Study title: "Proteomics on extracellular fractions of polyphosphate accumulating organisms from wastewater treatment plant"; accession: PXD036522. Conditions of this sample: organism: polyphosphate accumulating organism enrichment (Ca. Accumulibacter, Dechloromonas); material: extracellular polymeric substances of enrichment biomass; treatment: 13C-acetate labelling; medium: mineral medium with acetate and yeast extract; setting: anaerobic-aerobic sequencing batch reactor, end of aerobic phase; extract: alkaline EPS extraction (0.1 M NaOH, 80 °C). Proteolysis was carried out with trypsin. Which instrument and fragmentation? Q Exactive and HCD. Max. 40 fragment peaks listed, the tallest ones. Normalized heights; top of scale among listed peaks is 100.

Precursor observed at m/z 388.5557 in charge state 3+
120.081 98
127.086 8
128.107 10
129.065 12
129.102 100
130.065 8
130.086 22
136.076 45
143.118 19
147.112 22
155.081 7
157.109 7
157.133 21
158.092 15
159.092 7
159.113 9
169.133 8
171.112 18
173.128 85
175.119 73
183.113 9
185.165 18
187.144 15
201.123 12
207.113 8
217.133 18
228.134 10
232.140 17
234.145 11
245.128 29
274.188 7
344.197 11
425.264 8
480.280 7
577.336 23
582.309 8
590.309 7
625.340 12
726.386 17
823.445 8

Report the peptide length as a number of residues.
The peptide has 11 residues.

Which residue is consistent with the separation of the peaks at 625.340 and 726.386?
Here the gap is 101.046, a match for threonine (T) with its residue mass of 101.048.

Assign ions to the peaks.
mz,ion
129.065,b2
157.109,y1-H2O
158.092,y1-NH3
175.119,y1
228.134,b3
425.264,y3
625.340,y5
726.386,y6
823.445,y7

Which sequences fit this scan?
GAVLPTAEHIR (99%)

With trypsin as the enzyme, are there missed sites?
No missed cleavages.

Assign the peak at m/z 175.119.
m/z 175.119, ion y1, the last residue (R), charge 1+.

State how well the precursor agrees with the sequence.
theoretical_mz=388.5559; error=-0.5 ppm.

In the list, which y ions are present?
y1, y3, y5, y6 and y7.